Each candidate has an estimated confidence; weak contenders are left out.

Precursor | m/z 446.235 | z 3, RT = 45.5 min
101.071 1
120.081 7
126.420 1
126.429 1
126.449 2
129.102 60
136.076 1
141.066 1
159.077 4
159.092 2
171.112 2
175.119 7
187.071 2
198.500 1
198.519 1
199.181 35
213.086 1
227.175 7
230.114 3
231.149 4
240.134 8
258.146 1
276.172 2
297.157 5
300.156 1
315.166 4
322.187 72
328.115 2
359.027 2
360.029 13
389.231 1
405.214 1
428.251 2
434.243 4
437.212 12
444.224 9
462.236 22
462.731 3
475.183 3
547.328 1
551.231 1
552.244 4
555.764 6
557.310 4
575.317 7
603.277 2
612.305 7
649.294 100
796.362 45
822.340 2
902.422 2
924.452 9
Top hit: ILGEKFPDDFR
Conf.: 0.99
Modified residues: none
Intensity explained: 74%
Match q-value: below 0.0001
Source protein: D-serine dehydratase-like domain-containing protein (SMACR_05804, A0A8S8ZMR6)
Protein positions: 415-425
Protein's organism: Sordaria macrospora
Order taken from the database: G3-E4
Annotation:
ion	m/z
imm. F	120.081
int(GE-CO)	159.077
int(LG)	171.112
y1	175.119
int(GE)	187.071
a2	199.181
int(PD)	213.086
b2	227.175
int(EK-H2O)	240.134
int(EK)	258.146
int(KF)	276.172
int(GEK-H2O)	297.157
int(LGE)	300.156
int(GEK)	315.166
y2	322.187
int(PDD)	328.115
int(EKF)	405.214
int(LGEK)	428.251
y3	437.212
int(GEKF)	462.236
y7 2+	462.731
int(FPDD)	475.183
y4	552.244
y9 2+	555.764
y10 2+	612.305
y5	649.294
y6	796.362
y7	924.452

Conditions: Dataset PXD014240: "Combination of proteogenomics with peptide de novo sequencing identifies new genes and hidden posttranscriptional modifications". Species: Sordaria macrospora. The sample: strain: R19027 (wild type); genotype: wild type; genome: PRJNA391581; material: mycelium; time: 7 days; medium: BMM liquid medium; method: trypsin digestion, pH 8. enzyme=trypsin.